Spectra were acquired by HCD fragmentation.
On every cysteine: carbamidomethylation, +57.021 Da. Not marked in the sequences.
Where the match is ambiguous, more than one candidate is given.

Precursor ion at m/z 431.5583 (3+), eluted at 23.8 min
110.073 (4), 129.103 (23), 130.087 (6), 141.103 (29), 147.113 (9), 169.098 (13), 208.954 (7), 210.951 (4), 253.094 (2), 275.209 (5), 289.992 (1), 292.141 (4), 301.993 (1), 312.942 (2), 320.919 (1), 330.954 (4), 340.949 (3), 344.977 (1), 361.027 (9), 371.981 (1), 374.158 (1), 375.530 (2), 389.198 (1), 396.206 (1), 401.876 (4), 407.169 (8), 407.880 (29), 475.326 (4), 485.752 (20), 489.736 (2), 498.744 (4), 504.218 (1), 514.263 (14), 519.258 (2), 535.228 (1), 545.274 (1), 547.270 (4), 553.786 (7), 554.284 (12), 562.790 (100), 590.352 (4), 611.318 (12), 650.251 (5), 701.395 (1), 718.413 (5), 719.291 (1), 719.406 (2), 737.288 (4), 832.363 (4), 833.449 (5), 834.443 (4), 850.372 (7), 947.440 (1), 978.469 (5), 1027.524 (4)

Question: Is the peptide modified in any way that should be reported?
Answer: No modifications to list.

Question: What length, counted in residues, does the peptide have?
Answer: Number of residues: 12.

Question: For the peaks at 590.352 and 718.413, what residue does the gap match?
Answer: Difference 128.061, in line with glutamine (Q) (residue mass 128.059).

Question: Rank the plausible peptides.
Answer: APPGHDQDSLKK (prob. 0.99)

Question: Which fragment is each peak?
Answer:
y1: 147.113
y2: 275.209
y4: 475.326
y5: 590.352
y6: 718.413
y8^2+: 485.752
y9: 1027.524
y9^2+: 514.263
y10^2+: 562.790
y10^3+: 375.530
y11^2+: 611.318
y11^3+: 407.880
b2: 169.098
y1-H2O: 129.103
y1-NH3: 130.087
y10-H2O^2+: 553.786
a2: 141.103
internal HD: 253.094
internal PGH: 292.141
internal PPGH: 389.198
internal PGHD: 407.169
internal PGHDQ: 535.228
imm H: 110.073